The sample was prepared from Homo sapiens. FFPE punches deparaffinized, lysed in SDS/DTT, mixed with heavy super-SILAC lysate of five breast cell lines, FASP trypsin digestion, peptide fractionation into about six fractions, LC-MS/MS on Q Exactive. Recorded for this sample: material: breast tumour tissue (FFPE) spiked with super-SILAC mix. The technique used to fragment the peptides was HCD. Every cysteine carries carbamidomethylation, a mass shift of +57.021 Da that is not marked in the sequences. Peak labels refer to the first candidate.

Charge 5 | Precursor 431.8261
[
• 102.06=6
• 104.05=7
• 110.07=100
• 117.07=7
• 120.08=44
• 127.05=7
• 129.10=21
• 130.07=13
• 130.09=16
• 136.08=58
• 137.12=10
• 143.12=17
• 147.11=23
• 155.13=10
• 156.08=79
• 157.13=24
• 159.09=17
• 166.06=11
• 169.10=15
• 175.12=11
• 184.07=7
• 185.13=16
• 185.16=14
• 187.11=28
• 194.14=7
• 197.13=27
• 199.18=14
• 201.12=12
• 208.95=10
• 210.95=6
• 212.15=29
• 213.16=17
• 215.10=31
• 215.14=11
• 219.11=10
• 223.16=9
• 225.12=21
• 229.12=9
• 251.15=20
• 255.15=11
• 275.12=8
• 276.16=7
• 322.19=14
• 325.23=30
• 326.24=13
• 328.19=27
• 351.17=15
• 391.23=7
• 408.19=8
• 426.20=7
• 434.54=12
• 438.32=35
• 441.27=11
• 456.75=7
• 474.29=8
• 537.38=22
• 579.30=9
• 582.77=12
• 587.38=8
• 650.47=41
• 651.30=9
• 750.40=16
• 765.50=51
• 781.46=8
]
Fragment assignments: y1 156.08; y2 255.15; y9^2 582.77; y10^2 651.30; y10^3 434.54; b2-H2O 225.12; b5-H2O 426.20; a1 102.06; a2 215.14; imm. H 110.07; imm. F 120.08
Ranking:
  ELGSGLALIHHNTHLCFVH [uncertain]